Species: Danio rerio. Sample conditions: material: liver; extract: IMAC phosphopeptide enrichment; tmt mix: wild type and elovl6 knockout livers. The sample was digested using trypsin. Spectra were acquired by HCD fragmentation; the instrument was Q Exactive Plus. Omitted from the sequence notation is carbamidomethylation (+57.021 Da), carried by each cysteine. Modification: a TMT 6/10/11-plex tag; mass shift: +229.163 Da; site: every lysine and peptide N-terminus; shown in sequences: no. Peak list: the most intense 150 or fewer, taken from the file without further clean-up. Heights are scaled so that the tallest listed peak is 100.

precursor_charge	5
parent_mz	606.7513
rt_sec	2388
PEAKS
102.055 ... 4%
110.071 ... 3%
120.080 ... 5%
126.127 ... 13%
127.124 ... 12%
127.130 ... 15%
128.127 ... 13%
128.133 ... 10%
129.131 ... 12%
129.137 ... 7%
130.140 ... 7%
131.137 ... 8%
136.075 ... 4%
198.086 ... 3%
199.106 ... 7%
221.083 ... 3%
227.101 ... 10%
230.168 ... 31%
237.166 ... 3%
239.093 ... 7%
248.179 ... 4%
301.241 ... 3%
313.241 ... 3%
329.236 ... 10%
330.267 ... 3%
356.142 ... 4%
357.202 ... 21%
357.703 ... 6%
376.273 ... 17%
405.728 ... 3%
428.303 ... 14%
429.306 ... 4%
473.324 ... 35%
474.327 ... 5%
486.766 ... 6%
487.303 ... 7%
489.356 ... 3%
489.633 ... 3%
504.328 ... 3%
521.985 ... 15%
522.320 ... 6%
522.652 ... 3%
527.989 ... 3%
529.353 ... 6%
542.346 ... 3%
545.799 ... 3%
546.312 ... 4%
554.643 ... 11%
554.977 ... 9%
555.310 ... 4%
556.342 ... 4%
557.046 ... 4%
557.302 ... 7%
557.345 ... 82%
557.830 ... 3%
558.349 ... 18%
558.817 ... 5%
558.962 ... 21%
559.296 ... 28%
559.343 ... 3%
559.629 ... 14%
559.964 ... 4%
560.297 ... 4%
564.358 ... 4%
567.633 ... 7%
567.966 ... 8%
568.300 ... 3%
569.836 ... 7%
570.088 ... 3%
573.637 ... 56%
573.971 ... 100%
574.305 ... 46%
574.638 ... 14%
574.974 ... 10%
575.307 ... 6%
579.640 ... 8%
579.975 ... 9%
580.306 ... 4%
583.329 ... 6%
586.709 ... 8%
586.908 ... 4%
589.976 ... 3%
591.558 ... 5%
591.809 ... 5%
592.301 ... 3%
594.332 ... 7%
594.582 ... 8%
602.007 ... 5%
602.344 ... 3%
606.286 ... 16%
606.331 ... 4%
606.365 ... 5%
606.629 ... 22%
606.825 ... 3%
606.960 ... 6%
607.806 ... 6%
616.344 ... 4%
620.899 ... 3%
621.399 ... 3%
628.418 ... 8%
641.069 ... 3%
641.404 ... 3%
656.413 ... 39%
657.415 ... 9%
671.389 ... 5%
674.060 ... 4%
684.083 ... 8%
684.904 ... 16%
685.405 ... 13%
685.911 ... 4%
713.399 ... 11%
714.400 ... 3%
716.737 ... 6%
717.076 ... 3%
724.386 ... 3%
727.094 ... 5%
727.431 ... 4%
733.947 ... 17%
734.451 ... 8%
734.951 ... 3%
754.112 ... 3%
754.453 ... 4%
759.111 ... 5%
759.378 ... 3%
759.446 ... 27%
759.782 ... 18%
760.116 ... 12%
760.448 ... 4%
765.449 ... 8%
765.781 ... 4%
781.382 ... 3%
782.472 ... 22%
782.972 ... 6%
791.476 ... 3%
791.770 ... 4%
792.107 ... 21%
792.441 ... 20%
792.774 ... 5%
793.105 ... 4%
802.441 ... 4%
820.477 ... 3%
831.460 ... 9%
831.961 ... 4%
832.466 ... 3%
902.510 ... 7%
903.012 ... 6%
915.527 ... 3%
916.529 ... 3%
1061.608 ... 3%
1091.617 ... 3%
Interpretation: VVEVPEEKPPEIKVES[+79.9663]PK
Match probability: 0.99
Chemical formula: C124[13C]16H234N25[15N]4O41P; Calculated monoisotopic mass: 3028.7273 Da; Precursor mass error: -2.4 ppm; Explained intensity: 44%; Bond coverage: 8 of 17; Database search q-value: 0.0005; Source protein: PHD finger protein 3 isoform X1 (phf3, A0AC58H2V9); Position in protein: 975-992; Stretches of unproven order: P5-E6, E7-K8, P9-S16
Fragment annotation:
ion	m/z
E immonium	102.055
reporter	126.127
reporter	127.124
reporter	127.130
reporter	128.127
reporter	128.133
reporter	129.131
reporter	129.137
reporter	130.140
reporter	131.137
cleaved tag	230.168
y2++	237.166
a1	301.241
b1	329.236
PEE internal	356.142
y1	376.273
b2	428.303
b2 isotope	429.306
y2	473.324
y2 isotope	474.327
a3	529.353
y3-H3PO4	542.346
y10+++	554.643
y10+++ isotope	554.977
y10+++ 2nd isotope	555.310
b3	557.345
b3 isotope	558.349
y6-H3PO4++	564.358
EEK internal	616.344
y7-H3PO4++	620.899
y7-H3PO4++ isotope	621.399
a4	628.418
b4	656.413
b4 isotope	657.415
y4-H3PO4	671.389
b8++	684.904
b8++ isotope	685.405
b8++ 2nd isotope	685.911
PEEK internal	713.399
PEEK internal isotope	714.400
y12+++	716.737
y12+++ isotope	717.076
y9-H3PO4++	733.947
y9-H3PO4++ isotope	734.451
y9-H3PO4++ 2nd isotope	734.951
y10-H3PO4++	782.472
y10-H3PO4++ isotope	782.972
y14+++	792.107
y14+++ isotope	792.441
y14+++ 2nd isotope	792.774
y14+++ 3rd isotope	793.105
y10++	831.460
y10++ isotope	831.961
y10++ 2nd isotope	832.466